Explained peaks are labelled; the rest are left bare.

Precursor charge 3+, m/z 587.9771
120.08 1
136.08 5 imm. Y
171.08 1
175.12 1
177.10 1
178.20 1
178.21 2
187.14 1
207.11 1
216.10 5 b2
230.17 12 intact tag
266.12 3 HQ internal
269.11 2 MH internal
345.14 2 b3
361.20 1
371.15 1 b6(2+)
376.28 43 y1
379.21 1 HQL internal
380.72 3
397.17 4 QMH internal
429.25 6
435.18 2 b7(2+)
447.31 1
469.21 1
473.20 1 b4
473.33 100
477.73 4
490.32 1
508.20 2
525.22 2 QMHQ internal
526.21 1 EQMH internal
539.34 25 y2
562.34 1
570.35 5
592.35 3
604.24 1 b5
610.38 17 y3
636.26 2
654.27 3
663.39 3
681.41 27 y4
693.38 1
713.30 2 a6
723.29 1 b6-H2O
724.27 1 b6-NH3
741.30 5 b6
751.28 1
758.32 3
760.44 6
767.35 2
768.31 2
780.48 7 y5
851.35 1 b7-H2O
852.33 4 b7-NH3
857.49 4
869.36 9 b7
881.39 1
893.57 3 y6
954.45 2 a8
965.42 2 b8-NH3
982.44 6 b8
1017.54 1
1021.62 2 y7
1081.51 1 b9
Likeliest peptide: TNEQMHQLVAAYK[+229.1629] (confidence 99%)
Chemical formula: C74[13C]4H125N20[15N]O23S
Monoisotopic mass: 1760.9082 Da
Mass error: +0.7 ppm
Matched intensity: 54%
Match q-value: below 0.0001
Precursor neutral mass: 1760.909 Da
Order not fixed by the main ion series: T1-N2

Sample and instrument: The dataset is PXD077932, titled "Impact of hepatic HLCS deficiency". Organism of origin: Mus musculus. Proteins were cut into peptides with trypsin. The measurements used Orbitrap Fusion Lumos as the mass spectrometer and HCD for fragmentation.